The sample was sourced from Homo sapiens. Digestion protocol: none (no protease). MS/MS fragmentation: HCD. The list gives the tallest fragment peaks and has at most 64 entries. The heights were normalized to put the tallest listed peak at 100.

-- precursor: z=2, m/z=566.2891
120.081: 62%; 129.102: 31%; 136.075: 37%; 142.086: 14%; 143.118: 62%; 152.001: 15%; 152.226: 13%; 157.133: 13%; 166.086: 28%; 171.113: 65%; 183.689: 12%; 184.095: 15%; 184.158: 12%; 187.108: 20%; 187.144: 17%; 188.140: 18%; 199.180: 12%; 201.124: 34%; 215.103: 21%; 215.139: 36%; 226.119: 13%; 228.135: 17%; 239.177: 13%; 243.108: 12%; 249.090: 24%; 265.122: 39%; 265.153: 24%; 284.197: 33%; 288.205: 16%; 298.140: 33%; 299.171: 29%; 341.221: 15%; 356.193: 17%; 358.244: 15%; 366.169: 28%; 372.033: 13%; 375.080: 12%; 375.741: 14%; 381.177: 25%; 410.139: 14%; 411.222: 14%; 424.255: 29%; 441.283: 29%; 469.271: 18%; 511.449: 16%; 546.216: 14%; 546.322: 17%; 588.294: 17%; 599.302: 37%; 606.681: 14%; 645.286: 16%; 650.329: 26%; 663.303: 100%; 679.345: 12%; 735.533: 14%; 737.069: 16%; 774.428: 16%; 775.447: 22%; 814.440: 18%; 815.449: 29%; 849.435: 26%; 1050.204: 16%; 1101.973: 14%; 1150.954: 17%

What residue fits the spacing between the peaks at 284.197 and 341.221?
A difference of 57.024 is observed; it matches glycine (G), residue mass 57.021.

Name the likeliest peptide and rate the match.
GLLGQPEATM[Oxidation]V
Confidence in the match: 0.99

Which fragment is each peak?
y2 = 265.122, y3 = 366.169, y6 = 663.303, b2 = 171.113, b3 = 284.197, b4 = 341.221, y2-CH4SO = 201.124, y6-CH4SO = 599.302, y6-H2O = 645.286, a2 = 143.118, int. PEA = 298.140, int. LGQ = 299.171

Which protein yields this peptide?
Protein SON (SON, P18583), residues 535 to 545.

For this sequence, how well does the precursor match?
Using the theoretical m/z of 566.2894, one obtains an error of -0.5 ppm.